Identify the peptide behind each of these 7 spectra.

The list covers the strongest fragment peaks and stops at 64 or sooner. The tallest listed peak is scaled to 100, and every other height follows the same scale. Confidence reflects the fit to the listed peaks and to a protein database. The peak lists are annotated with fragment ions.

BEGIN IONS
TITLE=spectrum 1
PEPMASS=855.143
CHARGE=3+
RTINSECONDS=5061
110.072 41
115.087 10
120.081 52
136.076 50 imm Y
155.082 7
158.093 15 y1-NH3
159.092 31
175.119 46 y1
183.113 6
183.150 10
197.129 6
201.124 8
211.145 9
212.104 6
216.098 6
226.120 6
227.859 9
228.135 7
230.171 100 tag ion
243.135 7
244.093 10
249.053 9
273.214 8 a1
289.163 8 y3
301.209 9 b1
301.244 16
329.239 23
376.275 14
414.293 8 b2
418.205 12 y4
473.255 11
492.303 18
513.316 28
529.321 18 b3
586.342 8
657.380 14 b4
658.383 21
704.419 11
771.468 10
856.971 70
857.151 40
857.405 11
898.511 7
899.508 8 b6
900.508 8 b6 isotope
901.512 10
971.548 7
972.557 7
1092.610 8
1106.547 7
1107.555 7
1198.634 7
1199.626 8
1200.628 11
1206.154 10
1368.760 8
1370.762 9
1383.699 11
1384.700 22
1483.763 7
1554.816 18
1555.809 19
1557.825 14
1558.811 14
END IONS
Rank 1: [TMT6plex]-ALDQLEAQVYILSK[TMT6plex]DEGGR
ID confidence: very likely, 90%
Elemental formula: C107[13C]8H189N27[15N]2O36 | Bond coverage: 8 of 18

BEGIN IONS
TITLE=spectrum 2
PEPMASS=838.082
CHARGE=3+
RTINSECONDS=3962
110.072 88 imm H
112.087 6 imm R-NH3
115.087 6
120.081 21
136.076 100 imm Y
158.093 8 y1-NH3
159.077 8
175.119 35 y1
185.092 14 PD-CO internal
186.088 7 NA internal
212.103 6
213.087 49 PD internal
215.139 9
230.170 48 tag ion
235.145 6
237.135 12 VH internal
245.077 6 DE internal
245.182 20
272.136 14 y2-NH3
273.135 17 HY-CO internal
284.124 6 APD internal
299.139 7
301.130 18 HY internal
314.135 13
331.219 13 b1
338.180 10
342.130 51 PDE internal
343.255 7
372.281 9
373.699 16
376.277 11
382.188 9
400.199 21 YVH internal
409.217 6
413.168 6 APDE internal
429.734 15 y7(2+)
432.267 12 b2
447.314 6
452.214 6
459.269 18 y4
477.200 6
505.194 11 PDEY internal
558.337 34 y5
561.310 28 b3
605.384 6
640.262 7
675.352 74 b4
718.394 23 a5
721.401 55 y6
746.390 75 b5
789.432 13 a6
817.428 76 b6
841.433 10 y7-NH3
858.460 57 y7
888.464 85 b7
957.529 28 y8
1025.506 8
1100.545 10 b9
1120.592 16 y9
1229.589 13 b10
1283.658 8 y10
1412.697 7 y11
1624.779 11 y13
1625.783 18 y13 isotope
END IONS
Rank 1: [TMT6plex]-TTENAAAPDEYYVHYVGLNR
ID confidence: near certain, 99%
Elemental formula: C109[13C]4H167N28[15N]O36 | Bond coverage: 16 of 19 | Species: Drosophila melanogaster

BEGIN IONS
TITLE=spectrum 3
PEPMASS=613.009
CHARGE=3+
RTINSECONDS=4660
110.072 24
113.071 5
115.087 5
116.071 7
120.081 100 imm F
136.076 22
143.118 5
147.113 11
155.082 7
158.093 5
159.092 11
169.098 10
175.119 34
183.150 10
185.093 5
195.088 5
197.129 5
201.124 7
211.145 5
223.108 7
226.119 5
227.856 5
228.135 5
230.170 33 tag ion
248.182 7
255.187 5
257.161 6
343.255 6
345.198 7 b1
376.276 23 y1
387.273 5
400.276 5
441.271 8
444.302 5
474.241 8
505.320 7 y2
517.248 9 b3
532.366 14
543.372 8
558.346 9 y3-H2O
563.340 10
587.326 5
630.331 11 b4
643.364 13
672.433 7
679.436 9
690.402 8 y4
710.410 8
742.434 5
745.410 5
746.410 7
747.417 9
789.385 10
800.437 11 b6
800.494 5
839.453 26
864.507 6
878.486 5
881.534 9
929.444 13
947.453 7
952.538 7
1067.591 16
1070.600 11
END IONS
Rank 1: [TMT6plex]-DGDLLGFSINAEK[TMT6plex]
ID confidence: near certain, 99%
Elemental formula: C76[13C]8H135N17[15N]2O26 | Bond coverage: 7 of 12

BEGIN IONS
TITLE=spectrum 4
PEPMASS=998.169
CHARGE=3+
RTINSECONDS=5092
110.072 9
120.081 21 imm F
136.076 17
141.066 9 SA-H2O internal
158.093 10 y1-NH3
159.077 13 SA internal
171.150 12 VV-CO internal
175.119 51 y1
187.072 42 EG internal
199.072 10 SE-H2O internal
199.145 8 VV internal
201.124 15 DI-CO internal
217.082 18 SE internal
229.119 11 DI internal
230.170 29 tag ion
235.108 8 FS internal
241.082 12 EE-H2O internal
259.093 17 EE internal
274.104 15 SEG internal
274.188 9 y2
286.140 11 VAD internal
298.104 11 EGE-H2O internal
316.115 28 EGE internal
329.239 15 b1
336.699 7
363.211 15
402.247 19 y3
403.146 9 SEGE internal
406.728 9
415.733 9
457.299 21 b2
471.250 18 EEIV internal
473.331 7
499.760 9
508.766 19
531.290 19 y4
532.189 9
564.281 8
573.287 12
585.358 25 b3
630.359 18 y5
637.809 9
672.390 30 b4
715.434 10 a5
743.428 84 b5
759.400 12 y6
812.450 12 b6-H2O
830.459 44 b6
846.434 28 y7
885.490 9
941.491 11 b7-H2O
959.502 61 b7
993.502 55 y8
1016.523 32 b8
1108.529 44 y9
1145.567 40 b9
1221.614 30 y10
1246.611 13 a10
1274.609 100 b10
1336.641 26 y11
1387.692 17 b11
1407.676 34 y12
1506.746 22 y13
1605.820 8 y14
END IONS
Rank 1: [TMT6plex]-VQQSASEGEEIVVADIDFSEVEQVR
ID confidence: near certain, 99%
Elemental formula: C125[13C]4H207N32[15N]O48 | Bond coverage: 24 of 24 | Species: Drosophila melanogaster

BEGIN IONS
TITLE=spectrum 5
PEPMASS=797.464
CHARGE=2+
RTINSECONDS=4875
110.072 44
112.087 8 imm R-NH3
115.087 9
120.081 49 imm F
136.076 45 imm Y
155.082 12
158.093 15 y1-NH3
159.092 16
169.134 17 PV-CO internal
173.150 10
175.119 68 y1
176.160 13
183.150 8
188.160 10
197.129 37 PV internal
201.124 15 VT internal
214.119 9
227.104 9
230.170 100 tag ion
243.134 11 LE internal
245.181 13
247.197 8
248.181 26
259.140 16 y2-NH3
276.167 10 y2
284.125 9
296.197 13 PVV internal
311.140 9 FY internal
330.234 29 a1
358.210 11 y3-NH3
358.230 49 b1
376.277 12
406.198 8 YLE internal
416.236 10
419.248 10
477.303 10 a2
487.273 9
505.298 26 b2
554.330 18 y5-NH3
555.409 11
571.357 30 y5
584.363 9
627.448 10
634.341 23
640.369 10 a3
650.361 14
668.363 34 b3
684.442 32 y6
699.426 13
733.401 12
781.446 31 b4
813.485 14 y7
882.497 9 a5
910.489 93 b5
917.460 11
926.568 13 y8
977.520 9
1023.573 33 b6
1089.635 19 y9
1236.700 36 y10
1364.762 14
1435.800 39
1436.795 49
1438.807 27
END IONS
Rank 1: [TMT6plex]-QFYLEIPVVTR
ID confidence: near certain, 99%
Elemental formula: C73[13C]4H121N16[15N]O19 | Bond coverage: 8 of 10 | Species: Drosophila melanogaster

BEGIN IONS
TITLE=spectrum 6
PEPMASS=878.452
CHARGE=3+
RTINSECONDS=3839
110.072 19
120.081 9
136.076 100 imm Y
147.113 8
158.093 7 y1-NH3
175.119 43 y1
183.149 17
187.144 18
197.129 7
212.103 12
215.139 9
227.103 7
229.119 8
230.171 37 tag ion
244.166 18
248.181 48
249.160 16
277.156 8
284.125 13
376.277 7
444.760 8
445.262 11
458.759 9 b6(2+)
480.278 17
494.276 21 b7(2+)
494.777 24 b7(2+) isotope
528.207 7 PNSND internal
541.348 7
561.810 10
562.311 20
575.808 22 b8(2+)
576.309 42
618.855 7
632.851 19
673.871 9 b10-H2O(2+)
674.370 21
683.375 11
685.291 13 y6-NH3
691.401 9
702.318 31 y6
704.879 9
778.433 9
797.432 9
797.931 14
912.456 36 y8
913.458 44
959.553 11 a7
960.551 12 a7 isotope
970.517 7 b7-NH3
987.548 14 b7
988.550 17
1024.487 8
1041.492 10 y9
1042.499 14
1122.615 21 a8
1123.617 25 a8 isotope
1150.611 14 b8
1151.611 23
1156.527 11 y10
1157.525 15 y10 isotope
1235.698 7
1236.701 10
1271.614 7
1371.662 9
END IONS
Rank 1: [TMT6plex]-IRNESSAYITIDEPLPNSNDR
ID confidence: very likely, 90%
Elemental formula: C109[13C]4H182N31[15N]O40 | Bond coverage: 8 of 20

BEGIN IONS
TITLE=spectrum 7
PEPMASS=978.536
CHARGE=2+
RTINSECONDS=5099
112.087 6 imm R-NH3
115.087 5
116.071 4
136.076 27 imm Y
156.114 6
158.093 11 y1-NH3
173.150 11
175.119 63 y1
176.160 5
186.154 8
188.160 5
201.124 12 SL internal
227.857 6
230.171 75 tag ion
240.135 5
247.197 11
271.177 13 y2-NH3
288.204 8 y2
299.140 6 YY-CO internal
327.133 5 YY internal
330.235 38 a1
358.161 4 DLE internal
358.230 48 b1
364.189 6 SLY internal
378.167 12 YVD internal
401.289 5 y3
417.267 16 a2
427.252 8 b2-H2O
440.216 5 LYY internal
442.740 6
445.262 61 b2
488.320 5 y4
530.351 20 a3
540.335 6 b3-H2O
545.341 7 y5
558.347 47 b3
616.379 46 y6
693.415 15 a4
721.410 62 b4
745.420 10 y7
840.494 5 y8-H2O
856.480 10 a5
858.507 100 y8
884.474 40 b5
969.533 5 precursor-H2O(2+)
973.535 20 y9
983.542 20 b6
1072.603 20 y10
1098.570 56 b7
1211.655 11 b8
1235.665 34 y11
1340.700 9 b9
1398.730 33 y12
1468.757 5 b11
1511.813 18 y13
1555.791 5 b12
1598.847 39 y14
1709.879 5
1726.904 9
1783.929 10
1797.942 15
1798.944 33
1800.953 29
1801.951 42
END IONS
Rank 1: [TMT6plex]-QSLYYVDLEAGSLLR
ID confidence: near certain, 99%
Elemental formula: C86[13C]4H143N20[15N]O27 | Bond coverage: 14 of 14

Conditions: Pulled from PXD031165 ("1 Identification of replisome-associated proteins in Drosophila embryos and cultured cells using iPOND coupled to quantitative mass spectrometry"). In terms of species, the sample is from Drosophila melanogaster. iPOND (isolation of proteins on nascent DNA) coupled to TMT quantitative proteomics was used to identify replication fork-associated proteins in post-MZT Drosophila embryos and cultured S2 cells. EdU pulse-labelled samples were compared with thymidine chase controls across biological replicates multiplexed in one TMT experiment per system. Experimental condition: extract: iPOND streptavidin pull-down of EdU-labelled nascent chromatin; multiplexed conditions: EdU pulse and thymidine chase replicates. Proteins were subjected to digestion with trypsin. Fragmentation mode: HCD.